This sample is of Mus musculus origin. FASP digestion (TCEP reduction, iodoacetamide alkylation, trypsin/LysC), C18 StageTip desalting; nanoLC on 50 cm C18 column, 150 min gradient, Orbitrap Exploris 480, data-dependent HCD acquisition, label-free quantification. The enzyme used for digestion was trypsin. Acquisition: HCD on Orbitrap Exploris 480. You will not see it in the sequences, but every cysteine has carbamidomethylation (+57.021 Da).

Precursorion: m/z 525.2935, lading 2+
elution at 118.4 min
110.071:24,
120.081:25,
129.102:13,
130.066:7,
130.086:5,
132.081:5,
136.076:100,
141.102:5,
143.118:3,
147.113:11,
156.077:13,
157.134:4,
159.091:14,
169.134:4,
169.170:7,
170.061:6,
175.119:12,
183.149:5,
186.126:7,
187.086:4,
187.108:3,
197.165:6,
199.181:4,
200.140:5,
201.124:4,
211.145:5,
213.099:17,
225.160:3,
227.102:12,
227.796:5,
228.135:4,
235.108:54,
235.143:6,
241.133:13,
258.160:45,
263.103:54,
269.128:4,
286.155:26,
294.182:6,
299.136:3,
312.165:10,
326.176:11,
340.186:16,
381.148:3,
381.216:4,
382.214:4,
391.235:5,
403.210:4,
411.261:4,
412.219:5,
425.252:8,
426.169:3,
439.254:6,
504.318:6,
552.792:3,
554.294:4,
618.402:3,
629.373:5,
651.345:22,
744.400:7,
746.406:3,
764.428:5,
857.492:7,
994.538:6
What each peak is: y1 +H 156.077; y2 +G 213.099; y3 +V 312.165; y4 +L 425.252; y5 +E 554.294; y6 +P 651.345; y6 2+ 326.176; y7 +I 764.428; b2 +WV 286.155; a2 258.160; int(IPE) 340.186; int(VIPE) 439.254; imm H 110.071; imm W 159.091
Proposed sequence: WVIPELVGH (0.99)
Mods: none | Theoretical neutral mass: 1048.5706 Da | Precursor error: +1.8 ppm | Matched intensity: 31% | Cleavages seen: 7 of 8 | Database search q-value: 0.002 | Protein: Protein cornichon homolog 4 (Cnih4, Q9CX13) | Organism: Mus musculus | Order taken from the database: W1-V2